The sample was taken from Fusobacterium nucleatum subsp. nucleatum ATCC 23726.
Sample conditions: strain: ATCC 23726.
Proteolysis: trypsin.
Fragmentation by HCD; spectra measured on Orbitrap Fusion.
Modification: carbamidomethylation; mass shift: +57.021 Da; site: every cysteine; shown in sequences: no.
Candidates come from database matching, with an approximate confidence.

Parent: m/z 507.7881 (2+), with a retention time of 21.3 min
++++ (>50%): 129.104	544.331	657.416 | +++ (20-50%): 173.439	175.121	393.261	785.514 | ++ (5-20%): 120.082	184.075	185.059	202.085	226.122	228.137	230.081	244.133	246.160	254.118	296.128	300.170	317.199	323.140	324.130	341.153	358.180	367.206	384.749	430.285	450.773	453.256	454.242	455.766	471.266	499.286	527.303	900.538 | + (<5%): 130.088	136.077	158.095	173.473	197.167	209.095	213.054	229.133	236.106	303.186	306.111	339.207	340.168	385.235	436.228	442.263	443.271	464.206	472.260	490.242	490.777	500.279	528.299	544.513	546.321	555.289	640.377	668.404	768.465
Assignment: NDKLNLAAR, confident, 99%
PTMs: none | Elemental formula: C42H75N15O14 | Share of listed intensity explained: 66% | Protein: Outer membrane protein transport protein, Ompp1/FadL/TodX family (HMPREF0397_0080, D5RA45) | Organism: Fusobacterium nucleatum | Cleavage: one end was not made by the enzyme | Order taken from the database: none
Annotated peaks: 158.095: y1-NH3; 175.121: y1; 202.085: a2; 213.054: b2-NH3; 228.137: internal LN; 229.133: y2-NH3; 230.081: b2; 244.133: internal DK; 246.160: y2; 300.170: y3-NH3; 317.199: y3; 340.168: b3-H2O; 341.153: b3-NH3; 358.180: b3; 384.749: y7-NH3²⁺; 393.261: y7²⁺; 430.285: y4; 442.263: y8-NH3²⁺; 443.271: a4; 450.773: y8²⁺; 453.256: b4-H2O; 454.242: b4-NH3; 471.266: b4; 499.286: prec-NH3²⁺; 527.303: y5-NH3; 544.331: y5; 657.416: y6; 785.514: y7; 900.538: y8